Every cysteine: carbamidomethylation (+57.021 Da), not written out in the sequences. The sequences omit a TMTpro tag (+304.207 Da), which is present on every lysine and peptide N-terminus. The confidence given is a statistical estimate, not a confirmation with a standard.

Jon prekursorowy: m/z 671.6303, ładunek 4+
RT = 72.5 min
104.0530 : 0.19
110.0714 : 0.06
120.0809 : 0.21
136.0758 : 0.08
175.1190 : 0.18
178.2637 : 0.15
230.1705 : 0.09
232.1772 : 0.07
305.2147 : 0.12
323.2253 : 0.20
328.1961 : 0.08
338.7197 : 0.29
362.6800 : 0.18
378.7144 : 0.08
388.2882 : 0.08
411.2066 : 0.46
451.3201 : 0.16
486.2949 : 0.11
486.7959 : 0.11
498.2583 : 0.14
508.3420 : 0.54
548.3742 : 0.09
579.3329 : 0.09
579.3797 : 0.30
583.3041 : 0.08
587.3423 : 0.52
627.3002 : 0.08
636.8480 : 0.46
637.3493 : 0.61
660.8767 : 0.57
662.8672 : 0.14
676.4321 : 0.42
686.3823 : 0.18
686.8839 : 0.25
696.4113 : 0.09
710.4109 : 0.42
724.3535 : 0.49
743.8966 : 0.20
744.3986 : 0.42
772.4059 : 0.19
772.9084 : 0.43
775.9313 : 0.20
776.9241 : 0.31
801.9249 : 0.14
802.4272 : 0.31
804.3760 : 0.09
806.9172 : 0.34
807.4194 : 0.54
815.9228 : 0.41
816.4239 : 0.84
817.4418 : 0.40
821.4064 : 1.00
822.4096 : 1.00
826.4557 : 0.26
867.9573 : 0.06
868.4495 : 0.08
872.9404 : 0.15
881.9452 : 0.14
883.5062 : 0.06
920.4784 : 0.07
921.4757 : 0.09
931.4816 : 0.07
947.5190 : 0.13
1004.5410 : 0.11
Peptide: YDTGKFVMTIENPAGK (almost certain)
Mods: only the fixed ones | Calculated mass: 2682.4873 Da | Precursor error: +1.8 ppm | Intensity explained: 30% | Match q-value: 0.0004 | Source protein: Titin (Ttn, A2ASS6) | Location: 22629-22644 | Protein's organism: Mus musculus | Precursor neutral mass: 2682.492 Da
Peak identities:
451.3201 y1
508.3420 y2
579.3797 y3
676.4321 y4
338.7197 y4²⁺
583.3041 b2
587.3423 b5²⁺
660.8767 b6²⁺
710.4109 b7²⁺
775.9313 b8²⁺
826.4557 b9²⁺
947.5190 b11²⁺
1004.5410 b12²⁺
817.4418 b9-H2O²⁺
104.0530 immonium M
120.0809 immonium F
136.0758 immonium Y
305.2147 whole tag

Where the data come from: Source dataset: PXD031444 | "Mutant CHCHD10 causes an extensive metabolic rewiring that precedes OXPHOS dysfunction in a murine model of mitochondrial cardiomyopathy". Organism(s): Mus musculus. Cleavage enzyme: trypsin. Recorded with HCD fragmentation (instrument: Orbitrap Fusion Lumos).